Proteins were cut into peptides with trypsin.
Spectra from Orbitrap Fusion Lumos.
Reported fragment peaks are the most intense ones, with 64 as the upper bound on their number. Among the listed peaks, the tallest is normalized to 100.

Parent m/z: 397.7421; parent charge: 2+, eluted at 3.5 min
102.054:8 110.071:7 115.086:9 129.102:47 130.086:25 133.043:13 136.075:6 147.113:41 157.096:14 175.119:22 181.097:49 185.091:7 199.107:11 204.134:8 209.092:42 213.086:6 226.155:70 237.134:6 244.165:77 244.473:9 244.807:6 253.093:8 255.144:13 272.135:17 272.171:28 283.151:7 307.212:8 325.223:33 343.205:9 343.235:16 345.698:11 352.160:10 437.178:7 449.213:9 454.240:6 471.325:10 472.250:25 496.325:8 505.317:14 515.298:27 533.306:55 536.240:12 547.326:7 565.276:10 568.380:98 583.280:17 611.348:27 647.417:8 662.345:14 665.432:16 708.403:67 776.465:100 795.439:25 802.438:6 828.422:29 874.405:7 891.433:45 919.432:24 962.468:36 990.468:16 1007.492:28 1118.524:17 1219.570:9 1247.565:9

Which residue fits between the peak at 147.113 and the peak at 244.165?
Peak-to-peak difference 97.052; matches proline (P), residue mass 97.053.

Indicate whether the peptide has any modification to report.
None to report.

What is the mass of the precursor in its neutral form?
The m/z less the proton mass (1.00728), all multiplied by 2, is 793.470 Da.

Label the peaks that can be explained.
147.113 → y1
244.165 → y2
343.235 → y3
471.325 → y4
568.380 → y5
665.432 → y6
129.102 → y1-H2O
130.086 → y1-NH3
226.155 → y2-H2O
325.223 → y3-H2O
209.092 → b2-H2O
533.306 → b5-H2O
102.054 → a1
199.107 → a2

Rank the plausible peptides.
EPPKVPK
Posterior probability: 99%
Probable co-eluting peptide: RDHRPPC[Carbamidomethyl]AQEAPR (4+, m/z 398.20): y1 175.119, b2 272.135, y2 272.171, y4 472.250, b5 662.345, b7 919.432, b8 990.468, b9 1118.524, b10 1247.565